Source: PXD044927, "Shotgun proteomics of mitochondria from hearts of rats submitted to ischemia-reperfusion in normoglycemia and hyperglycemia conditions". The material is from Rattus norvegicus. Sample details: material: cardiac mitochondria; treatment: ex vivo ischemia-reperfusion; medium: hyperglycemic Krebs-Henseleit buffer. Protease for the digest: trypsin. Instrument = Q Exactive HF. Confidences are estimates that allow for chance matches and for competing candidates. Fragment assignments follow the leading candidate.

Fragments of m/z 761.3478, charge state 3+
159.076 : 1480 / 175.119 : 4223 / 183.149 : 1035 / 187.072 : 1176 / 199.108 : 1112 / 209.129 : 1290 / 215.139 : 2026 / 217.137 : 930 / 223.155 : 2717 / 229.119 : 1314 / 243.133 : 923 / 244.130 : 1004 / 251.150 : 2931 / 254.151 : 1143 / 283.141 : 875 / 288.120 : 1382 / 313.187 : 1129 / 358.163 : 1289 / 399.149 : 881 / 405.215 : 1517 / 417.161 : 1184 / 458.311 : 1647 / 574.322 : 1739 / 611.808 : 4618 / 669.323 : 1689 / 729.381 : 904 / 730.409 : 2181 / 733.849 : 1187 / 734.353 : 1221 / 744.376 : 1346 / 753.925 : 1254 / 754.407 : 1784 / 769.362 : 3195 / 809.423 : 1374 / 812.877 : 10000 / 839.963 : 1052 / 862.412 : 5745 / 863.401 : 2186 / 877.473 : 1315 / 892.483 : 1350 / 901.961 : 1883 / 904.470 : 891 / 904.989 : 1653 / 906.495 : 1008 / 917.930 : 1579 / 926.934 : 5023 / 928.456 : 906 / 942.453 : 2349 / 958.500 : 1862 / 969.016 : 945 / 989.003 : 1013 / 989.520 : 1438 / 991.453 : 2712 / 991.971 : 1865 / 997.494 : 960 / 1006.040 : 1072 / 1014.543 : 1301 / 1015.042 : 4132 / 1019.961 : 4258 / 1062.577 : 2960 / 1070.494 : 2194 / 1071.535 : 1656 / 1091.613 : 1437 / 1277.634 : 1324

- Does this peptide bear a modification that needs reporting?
  Yes. Modification entry: N-ethylmaleimide on C19.

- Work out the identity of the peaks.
  - 175.119: y1
- 809.423: y5
- 405.215: y5++
- 611.808: y10++
- 669.323: y11++
- 733.849: y12++
- 769.362: y13++
- 812.877: y14++
- 862.412: y15++
- 926.934: y16++
- 991.453: y17++
- 1019.961: y18++
- 1070.494: y19++
- 244.130: b3
- 917.930: y16-H2O++
- 283.141: b4-H2O
- 159.076: internal TG
- 187.072: internal GE
- 223.155: internal LH-CO
- 229.119: internal EV
- 251.150: internal LH
- 288.120: internal TGE
- 358.163: internal EEV
- 417.161: internal TGEE
- 734.353: y12++ 13C

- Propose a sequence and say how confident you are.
  * AATGEEVSAEDLGGADLHC[+125.0477]RR [90%]

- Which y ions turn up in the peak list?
  y1, y5, y10, y11, y12, y13, y14, y15, y16, y17, y18 and y19.

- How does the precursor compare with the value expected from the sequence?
  The expected m/z is 761.3537, making the error -7.8 ppm.

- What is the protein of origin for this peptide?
  Methylcrotonoyl-CoA carboxylase beta chain, mitochondrial (Mccc2, Q5XIT9), residues 249 to 269 (other genes whose proteins hold it: 1).

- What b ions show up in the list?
  b3.